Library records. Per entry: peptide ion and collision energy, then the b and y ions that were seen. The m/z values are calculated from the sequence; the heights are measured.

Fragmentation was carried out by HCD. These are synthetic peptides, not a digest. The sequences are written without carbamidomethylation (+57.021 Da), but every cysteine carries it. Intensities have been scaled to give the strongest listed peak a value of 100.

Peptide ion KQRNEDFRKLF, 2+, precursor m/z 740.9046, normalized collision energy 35
279.170; 5 (y2) | 407.265; 8 (y3) | 413.262; 11 (b3) | 537.776; 21 (b8++) | 563.366; 16 (y4) | 601.823; 26 (b9++) | 612.828; 8 (y9++) | 656.347; 11 (b5) | 658.365; 13 (b10++) | 676.857; 5 (y10++)
710.435; 100 (y5) | 771.374; 92 (b6) | 825.462; 5 (y6) | 918.443; 3 (b7) | 954.504; 3 (y7) | 1068.547; 5 (y8)

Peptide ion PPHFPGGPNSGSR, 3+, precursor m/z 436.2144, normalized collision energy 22
175.119; 1 (y1) | 203.606; 3 (y4++) | 240.124; 4 (b4++) | 262.151; 3 (y2) | 288.650; 4 (b5++) | 309.154; 82 (y6++) | 317.161; 11 (b6++) | 319.172; 28 (y3) | 332.172; 8 (b3) | 337.664; 16 (y7++)
345.672; 26 (b7++) | 394.198; 13 (b8++) | 406.204; 63 (y4) | 414.702; 51 (y9++) | 451.219; 27 (b9++) | 479.240; 46 (b4) | 488.236; 8 (y10++) | 494.735; 12 (b10++) | 520.247; 46 (y5) | 605.292; 9 (y12++)
617.300; 14 (y6) | 633.314; 21 (b6) | 674.322; 7 (y7) | 690.336; 100 (b7) | 731.343; 12 (y8) | 828.396; 4 (y9) | 901.432; 4 (b9)

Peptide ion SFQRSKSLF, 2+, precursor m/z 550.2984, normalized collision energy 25
166.086; 12 (y1) | 235.108; 12 (b2) | 279.170; 16 (y2) | 363.166; 1 (b3) | 366.202; 4 (y3) | 367.701; 6 (b6++) | 411.217; 14 (b7++) | 433.248; 7 (y7++) | 467.759; 100 (b8++) | 494.297; 2 (y4)
506.782; 4 (y8++) | 519.267; 5 (b4) | 581.329; 3 (y5) | 606.299; 3 (b5) | 734.394; 24 (b6) | 737.430; 3 (y6) | 821.426; 10 (b7) | 865.489; 7 (y7) | 934.510; 4 (b8)

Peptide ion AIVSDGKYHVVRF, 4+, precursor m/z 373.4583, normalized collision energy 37
166.086; 9 (y1) | 185.128; 18 (b2) | 274.154; 3 (y6+++) | 322.187; 22 (y2) | 329.195; 35 (y5++) | 335.859; 2 (y8+++) | 410.727; 13 (y6++) | 421.256; 47 (y3) | 474.774; 5 (y7++) | 486.251; 6 (b9++)
503.285; 25 (y8++) | 520.324; 79 (y4) | 560.799; 10 (y9++) | 585.319; 4 (b11++) | 604.315; 15 (y10++) | 657.383; 100 (y5) | 820.446; 79 (y6) | 948.541; 4 (y7) | 1005.563; 6 (y8) | 1120.590; 1 (y9)

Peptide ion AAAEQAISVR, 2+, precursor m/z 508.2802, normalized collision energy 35
143.081; 74 (b2) | 175.119; 20 (y1) | 214.119; 34 (b3) | 274.187; 8 (y2) | 337.203; 4 (y6++) | 343.161; 8 (b4) | 361.219; 63 (y3) | 471.220; 5 (b5) | 474.303; 53 (y4) | 542.257; 4 (b6)
545.341; 90 (y5) | 673.399; 100 (y6) | 802.442; 59 (y7) | 873.479; 65 (y8) | 944.516; 4 (y9)